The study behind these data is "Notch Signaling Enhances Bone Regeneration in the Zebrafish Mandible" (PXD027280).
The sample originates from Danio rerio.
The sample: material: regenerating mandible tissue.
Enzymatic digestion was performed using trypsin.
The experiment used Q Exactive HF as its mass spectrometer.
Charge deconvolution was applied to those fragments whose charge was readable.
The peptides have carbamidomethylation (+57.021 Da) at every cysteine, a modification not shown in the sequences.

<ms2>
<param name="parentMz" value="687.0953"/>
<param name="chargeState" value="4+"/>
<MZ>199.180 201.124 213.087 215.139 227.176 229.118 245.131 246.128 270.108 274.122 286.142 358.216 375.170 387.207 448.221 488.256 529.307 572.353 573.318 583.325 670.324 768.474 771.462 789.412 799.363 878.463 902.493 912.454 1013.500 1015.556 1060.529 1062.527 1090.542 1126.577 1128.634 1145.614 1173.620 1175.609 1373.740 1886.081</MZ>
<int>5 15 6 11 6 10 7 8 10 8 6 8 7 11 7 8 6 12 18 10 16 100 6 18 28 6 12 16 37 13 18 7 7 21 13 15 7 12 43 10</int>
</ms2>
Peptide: TICLLLGPDFCTDIITIETADHAR
Confidence: 90%
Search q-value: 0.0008
Organism: Danio rerio
Order not fixed by the main ion series: T1-I2, L5-I14, T19-R24
What each peak is: 215.139 is b2; 270.108 is int(GPD); 375.170 is b3; 387.207 is int(ICL); 448.221 is y8-NH3++; 488.256 is b4; 583.325 is b5-H2O; 670.324 is y6; 799.363 is y7; 912.454 is y8; 1013.500 is y9; 1126.577 is y10